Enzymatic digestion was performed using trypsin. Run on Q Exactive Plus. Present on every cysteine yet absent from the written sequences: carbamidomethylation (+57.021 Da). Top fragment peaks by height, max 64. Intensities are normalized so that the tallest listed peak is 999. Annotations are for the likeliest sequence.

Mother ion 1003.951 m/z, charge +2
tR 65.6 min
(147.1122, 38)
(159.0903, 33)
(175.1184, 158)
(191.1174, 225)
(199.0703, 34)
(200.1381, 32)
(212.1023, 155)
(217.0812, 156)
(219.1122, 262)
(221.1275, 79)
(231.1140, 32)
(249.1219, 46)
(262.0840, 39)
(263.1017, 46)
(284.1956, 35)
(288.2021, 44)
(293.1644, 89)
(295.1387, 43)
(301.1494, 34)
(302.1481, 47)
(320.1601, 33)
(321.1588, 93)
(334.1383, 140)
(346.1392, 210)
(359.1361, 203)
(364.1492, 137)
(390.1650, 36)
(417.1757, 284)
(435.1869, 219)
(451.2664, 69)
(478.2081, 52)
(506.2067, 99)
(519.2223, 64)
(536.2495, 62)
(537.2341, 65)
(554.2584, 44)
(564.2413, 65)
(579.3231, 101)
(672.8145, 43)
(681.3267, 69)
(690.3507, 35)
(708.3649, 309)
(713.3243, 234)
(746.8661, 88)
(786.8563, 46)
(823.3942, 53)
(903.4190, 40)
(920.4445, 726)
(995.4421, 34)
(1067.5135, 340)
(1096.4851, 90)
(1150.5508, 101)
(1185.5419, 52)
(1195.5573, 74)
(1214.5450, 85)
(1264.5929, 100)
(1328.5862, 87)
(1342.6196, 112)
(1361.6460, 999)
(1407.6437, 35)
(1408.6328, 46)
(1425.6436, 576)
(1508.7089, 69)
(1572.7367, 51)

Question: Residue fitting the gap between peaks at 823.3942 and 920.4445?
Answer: Observed 97.0503, residue mass 97.0528, matched to proline (P).

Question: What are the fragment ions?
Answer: 175.1184: y1, 191.1174: a2, 199.0703: int. DT-H2O, 212.1023: int. PN, 217.0812: int. DT, 219.1122: b2, 221.1275: int. TF-CO, 231.1140: int. TF-H2O, 249.1219: int. TF, 262.0840: int. NM(ox), 263.1017: int. FD, 288.2021: y2, 334.1383: b3, 346.1392: int. FDT-H2O, 359.1361: int. PNM(ox), 364.1492: int. FDT, 417.1757: b4-H2O, 435.1869: b4, 451.2664: y3, 506.2067: int. FPNM(ox), 564.2413: b5-H2O, 579.3231: y4, 681.3267: y11-CH4SO++, 690.3507: y5-H2O, 708.3649: y5, 713.3243: y11++, 786.8563: y12++, 823.3942: y6, 903.4190: y7-NH3, 920.4445: y7, 995.4421: p-NH3++, 1067.5135: y8, 1150.5508: y9-CH4SO, 1214.5450: y9, 1264.5929: y10-CH4SO, 1328.5862: y10, 1361.6460: y11-CH4SO, 1407.6437: y11-H2O, 1425.6436: y11, 1508.7089: y12-CH4SO

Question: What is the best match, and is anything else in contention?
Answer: AFDTFPNM(ox)FPDEQYLR
Match probability: 99%

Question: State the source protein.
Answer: Uncharacterized protein (PTTT1_LOCUS40178, A0A8J9TA90), residues 53 to 68.

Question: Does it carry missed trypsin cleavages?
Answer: No missed cleavages.

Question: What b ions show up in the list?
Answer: b2, b3 and b4.

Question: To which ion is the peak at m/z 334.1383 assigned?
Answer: m/z 334.1383 is b3: the first 3 residues (AFD), charge 1+.